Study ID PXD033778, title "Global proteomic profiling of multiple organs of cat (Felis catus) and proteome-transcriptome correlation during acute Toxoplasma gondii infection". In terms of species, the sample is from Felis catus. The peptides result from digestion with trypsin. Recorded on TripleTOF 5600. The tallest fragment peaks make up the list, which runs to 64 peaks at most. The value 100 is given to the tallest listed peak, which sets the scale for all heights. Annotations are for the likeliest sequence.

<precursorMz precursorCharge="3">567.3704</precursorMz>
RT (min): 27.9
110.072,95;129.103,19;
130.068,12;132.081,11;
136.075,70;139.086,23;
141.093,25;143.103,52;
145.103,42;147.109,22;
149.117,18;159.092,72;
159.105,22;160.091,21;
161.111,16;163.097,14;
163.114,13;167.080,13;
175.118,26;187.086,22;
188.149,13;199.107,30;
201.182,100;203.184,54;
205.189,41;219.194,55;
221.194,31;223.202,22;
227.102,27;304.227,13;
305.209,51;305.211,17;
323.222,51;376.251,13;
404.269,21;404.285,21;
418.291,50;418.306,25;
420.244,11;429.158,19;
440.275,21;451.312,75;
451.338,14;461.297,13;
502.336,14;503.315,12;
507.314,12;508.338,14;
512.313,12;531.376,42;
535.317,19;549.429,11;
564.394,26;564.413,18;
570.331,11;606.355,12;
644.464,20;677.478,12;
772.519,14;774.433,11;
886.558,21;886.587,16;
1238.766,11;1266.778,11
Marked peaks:
110.072 H immonium
305.209 cleaved tag
418.291 b1
451.312 y1
503.315 b6-H2O 2+
512.313 b6 2+
531.376 b2
564.394 y2
644.464 b3
677.478 y3
772.519 b4
886.558 b5
Candidate: [iTRAQ8plex]-LILQNHILK[iTRAQ8plex]
Certainty: 99%
Modifications: an iTRAQ 8-plex tag on the N-terminus and an iTRAQ 8-plex tag on K9
Molecular formula: C65[13C]14H138N20[15N]2O18
Precursor error: -4.5 ppm
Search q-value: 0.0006
From protein: Periostin (POSTN, A0ABI7ZPA9)
Residues: 427-435
Measured neutral mass: 1699.089 Da
Order taken from the database: none